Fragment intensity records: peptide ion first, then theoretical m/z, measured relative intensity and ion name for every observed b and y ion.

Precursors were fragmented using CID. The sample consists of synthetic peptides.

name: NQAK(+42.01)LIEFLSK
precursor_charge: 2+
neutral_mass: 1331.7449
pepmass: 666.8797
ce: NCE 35
MZ: [1090.651, 849.508, 623.340, 1019.614, 736.424, 494.297, 484.251, 597.336, 710.420, 243.109, 1099.615, 839.462, 314.146, 234.145, 347.229, 609.858, 986.531, 1186.647, 545.829, 510.310]
intensity: [100, 69, 51, 49, 46, 36, 26, 23, 23, 22, 20, 17, 16, 13, 9, 9, 9, 8, 5, 2]
ann: ["y9", "y7", "y5", "y8", "y6", "y4", "b4", "b5", "b6", "b2", "b9", "b7", "b3", "y2", "y3", "y10^2", "b8", "b10", "y9^2", "y8^2"]

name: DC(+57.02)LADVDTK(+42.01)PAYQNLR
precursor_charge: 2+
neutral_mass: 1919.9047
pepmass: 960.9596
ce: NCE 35
MZ: [861.458, 1060.462, 1247.638, 1031.563, 674.281, 530.305, 890.356, 1132.611, 693.368, 1391.615, 1461.733, 1346.706, 575.213, 789.308, 1228.551, 460.186, 1519.673, 1532.770, 1746.800, 389.149, 402.246, 764.405, 823.431]
intensity: [100, 48, 23, 11, 10, 8, 7, 7, 6, 6, 6, 5, 4, 4, 3, 2, 2, 2, 2, 1, 1, 1, 1]
ann: ["y7", "b9", "y10", "y8", "b6", "y4", "b8", "y9", "y5", "b12", "y12", "y11", "b5", "b7", "b11", "b4", "b13", "y13", "b15", "b3", "y3", "y6", "y14^2"]

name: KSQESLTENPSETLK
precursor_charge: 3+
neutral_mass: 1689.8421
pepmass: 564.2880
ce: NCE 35
MZ: [674.372, 509.756, 337.690, 788.415, 673.352, 394.711, 774.399, 903.442, 459.232, 452.225, 387.703, 1017.485, 557.772, 577.319, 1018.505, 473.235, 772.876, 917.457, 361.245, 490.287, 601.288, 344.193, 665.810, 781.881, 609.814, 716.334, 738.365]
intensity: [100, 62, 53, 38, 28, 27, 19, 19, 16, 14, 13, 11, 8, 8, 8, 7, 6, 6, 5, 5, 4, 2, 2, 2, 1, 1, 1]
ann: ["y6", "y9^2", "y6^2", "y7", "b6", "y7^2", "b7", "b8", "y8^2", "b8^2", "b7^2", "b9", "b10^2", "y5", "y9", "b4", "b14^2", "y8", "y3", "y4", "b11^2", "b3", "b12^2", "y14^2", "y11^2", "b13^2", "y13^2"]

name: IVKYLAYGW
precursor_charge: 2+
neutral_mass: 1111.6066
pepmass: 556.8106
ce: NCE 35
MZ: [900.461, 851.503, 617.402, 496.219, 688.439, 772.366, 262.119, 425.182, 908.524, 504.318, 213.160, 205.097, 500.269, 426.255, 999.530, 341.255, 450.734, 609.303, 454.766]
intensity: [100, 41, 37, 32, 31, 28, 26, 26, 23, 21, 16, 11, 7, 6, 6, 5, 4, 4, 3]
ann: ["y7", "b7", "b5", "y4", "b6", "y6", "y2", "y3", "b8", "b4", "b2", "y1", "y8^2", "b7^2", "y8", "b3", "y7^2", "y5", "b8^2"]

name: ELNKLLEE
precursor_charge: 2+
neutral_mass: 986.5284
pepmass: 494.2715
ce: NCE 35
MZ: [277.103, 485.272, 390.187, 711.440, 840.483, 503.271, 745.409, 148.060, 243.134, 631.366, 420.745, 373.208, 598.356, 356.224, 357.177]
intensity: [100, 96, 37, 37, 37, 33, 33, 31, 22, 16, 10, 8, 8, 6, 2]
ann: ["y2", "b4", "y3", "b6", "b7", "y4", "y6", "y1", "b2", "y5", "b7^2", "y6^2", "b5", "b6^2", "b3"]

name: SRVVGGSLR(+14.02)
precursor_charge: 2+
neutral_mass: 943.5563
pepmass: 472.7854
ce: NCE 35
MZ: [701.430, 602.362, 503.294, 756.436, 189.135, 643.352, 244.140, 302.219, 446.272, 442.277, 429.269, 343.209, 556.320, 499.299, 378.722, 389.251, 322.180, 351.219]
intensity: [100, 79, 74, 73, 41, 29, 22, 16, 16, 14, 13, 10, 5, 4, 3, 3, 2, 1]
ann: ["y7", "y6", "y5", "b8", "y1", "b7", "b2", "y2", "y4", "b4", "y8^2", "b3", "b6", "b5", "b8^2", "y3", "b7^2", "y7^2"]

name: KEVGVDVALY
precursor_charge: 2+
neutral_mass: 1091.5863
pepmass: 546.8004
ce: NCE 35
MZ: [911.520, 513.303, 798.436, 182.081, 456.263, 580.298, 399.721, 295.165, 727.398, 366.202, 628.330, 357.213, 465.271, 835.456, 736.388, 414.235]
intensity: [100, 56, 39, 33, 33, 28, 24, 18, 17, 8, 6, 4, 4, 4, 3, 2]
ann: ["b9", "b5", "b8", "y1", "b9^2", "y5", "b8^2", "y2", "b7", "y3", "b6", "b3", "y4", "y8", "y7", "b4"]